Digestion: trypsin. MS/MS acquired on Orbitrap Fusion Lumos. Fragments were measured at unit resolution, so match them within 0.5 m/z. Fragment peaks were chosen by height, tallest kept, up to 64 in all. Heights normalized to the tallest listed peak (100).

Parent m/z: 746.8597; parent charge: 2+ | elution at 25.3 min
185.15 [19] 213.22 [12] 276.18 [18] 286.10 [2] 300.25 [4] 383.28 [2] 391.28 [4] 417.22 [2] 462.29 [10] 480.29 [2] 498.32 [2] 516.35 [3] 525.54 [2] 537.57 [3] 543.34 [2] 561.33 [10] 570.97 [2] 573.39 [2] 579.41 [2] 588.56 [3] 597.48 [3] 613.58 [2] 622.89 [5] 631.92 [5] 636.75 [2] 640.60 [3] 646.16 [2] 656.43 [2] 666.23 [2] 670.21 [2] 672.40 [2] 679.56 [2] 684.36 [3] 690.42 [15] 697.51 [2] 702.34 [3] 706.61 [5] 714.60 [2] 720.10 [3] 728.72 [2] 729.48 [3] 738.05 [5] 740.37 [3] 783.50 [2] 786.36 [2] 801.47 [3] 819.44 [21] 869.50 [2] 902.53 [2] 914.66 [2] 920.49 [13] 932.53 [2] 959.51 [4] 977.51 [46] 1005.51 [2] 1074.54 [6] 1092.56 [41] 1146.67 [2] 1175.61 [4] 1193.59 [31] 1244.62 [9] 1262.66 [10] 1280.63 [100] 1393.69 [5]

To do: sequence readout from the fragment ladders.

The precursor has m/z 746.8597 and charge 2+, which gives a neutral mass of 1491.705 Da.

We read the y series from the C-terminus, starting from water plus a proton (19.018):
y2 276.18: +257.16 = a gap that may be A + W, or C(+57.02) + P, or E + K/Q, or R + T (this step gives no order)
y3 391.28: +115.10 = D
y4 462.29: +71.01 = A
y5 561.33: +99.04 = V
y6 690.42: +129.09 = E
y7 819.44: +129.02 = E
y8 920.49: +101.05 = T
y9 977.51: +57.02 = G
y10 1092.56: +115.05 = D
y11 1193.59: +101.03 = T
y12 1280.63: +87.04 = S
y13 1393.69: +113.06 = L/I
What remains between the final y ion and the whole peptide (MH+)? 99.02 = V

We read the b series from the N-terminus, starting from a proton (1.007):
b2 213.22: +212.21 = a gap that may be D + P, or L/I + V (this step gives no order)
b3 300.25: +87.03 = S
b5 516.35: +216.10 = a gap that may be D + T, or E + S (this step gives no order)
b6 573.39: +57.04 = G
b ion 932.53: +359.14 = an unassigned stretch

So far the sequence reads VLSTDGTEEVAD{257.16}, with masses in place of the unread parts. Read L as L or I.

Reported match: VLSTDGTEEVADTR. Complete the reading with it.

257.16 Da is TR, whose residues add up to 257.149.
Whole peptide: calculated 1491.705 Da, measured 1491.705.

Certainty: 0.99
Identified fragments: 276.18 is y2 +TR, 391.28 is y3 +D, 462.29 is y4 +A, 561.33 is y5 +V, 690.42 is y6 +E, 819.44 is y7 +E, 920.49 is y8 +T, 977.51 is y9 +G, 1092.56 is y10 +D, 1193.59 is y11 +T, 597.48 is y11^2, 1280.63 is y12 +S, 1393.69 is y13 +L, 697.51 is y13^2, 213.22 is b2 +VL, 300.25 is b3 +S, 516.35 is b5 +TD, 573.39 is b6 +G, 932.53 is b9 +TEE, 801.47 is y7-H2O, 902.53 is y8-H2O, 959.51 is y9-H2O, 1175.61 is y11-H2O, 1262.66 is y12-H2O, 631.92 is y12-H2O^2, 383.28 is b4-H2O, 498.32 is b5-H2O, 656.43 is b7-H2O, 185.15 is a2, 738.05 is p-H2O^2